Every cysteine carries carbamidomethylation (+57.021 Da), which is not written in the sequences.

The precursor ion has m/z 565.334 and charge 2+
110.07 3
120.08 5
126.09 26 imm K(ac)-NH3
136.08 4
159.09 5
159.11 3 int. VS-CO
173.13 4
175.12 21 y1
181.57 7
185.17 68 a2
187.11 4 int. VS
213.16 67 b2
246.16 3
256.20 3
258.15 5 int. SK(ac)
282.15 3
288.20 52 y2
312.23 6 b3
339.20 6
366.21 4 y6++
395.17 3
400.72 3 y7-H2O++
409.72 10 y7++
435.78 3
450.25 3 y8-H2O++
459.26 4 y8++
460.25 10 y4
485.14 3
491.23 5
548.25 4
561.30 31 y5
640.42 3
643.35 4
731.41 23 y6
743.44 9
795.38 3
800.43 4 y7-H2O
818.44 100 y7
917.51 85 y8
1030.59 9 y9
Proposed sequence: VLVSK(ac)TGDIR
Probability correct: 0.99
Modified residues: acetylation on K5
Molecular formula: C49H88N14O16
Theoretical neutral mass: 1128.6503 Da
Matched intensity: 87%
Backbone bonds with an ion: 8 of 9
Protein: Aminodeoxychorismate lyase (ABZ2, Q03266)
Protein positions: 183-192
Order not fixed by the main ion series: G7-D8

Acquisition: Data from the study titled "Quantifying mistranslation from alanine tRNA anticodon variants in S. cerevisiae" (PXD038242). Organism of origin: Saccharomyces cerevisiae. Conditions of this sample: material: cells; medium: medium lacking leucine and uracil. The proteins underwent trypsin digestion. Fragmentation by HCD; spectra measured on Orbitrap Eclipse.